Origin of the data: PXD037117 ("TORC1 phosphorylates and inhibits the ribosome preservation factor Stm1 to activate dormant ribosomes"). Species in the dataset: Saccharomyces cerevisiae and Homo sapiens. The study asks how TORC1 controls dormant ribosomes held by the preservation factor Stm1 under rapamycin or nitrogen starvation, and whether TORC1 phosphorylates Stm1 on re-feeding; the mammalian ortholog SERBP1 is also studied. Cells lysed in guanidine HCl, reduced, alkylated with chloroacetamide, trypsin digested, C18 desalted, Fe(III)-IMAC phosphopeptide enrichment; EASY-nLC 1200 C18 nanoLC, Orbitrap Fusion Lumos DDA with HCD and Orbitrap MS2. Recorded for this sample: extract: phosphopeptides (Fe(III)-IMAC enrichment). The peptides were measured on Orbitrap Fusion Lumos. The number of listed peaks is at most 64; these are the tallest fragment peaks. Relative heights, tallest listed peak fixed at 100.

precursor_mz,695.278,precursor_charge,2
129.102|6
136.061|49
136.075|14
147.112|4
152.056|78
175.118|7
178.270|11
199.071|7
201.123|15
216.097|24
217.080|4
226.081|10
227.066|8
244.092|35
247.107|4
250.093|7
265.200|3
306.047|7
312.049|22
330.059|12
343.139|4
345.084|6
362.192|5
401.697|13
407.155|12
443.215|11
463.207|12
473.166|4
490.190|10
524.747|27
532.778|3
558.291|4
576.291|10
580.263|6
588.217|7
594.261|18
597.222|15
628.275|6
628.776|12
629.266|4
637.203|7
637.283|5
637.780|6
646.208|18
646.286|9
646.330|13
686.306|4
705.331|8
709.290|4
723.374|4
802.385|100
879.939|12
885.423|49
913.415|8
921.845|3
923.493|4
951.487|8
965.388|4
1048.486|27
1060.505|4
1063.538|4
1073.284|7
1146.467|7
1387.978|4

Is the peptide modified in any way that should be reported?
Yes, the peptide has phosphorylation on T4 and carbamidomethylation on C8.

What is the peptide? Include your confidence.
NEYT[Phospho]PELC[Carbamidomethyl]QR (prob. 99%)

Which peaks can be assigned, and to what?
immonium Y at 136.075; y1 at 175.118; a2 at 216.097; b2-H2O at 226.081; b2-NH3 at 227.066; b2 at 244.092; internal-YT[Phospho] at 345.084; y6^2 at 401.697; b3 at 407.155; y7-H3PO4^2 at 443.215; y3 at 463.207; b4-H3PO4 at 490.190; y8-H3PO4^2 at 524.747; y4 at 576.291; internal-PELC[Carbamidomethyl]Q at 628.275; precursor-H3PO4^2 at 646.286; y5 at 705.331; y6 at 802.385; y7-H3PO4 at 885.423; y7-H2O at 965.388; y8-H3PO4 at 1048.486; y8 at 1146.467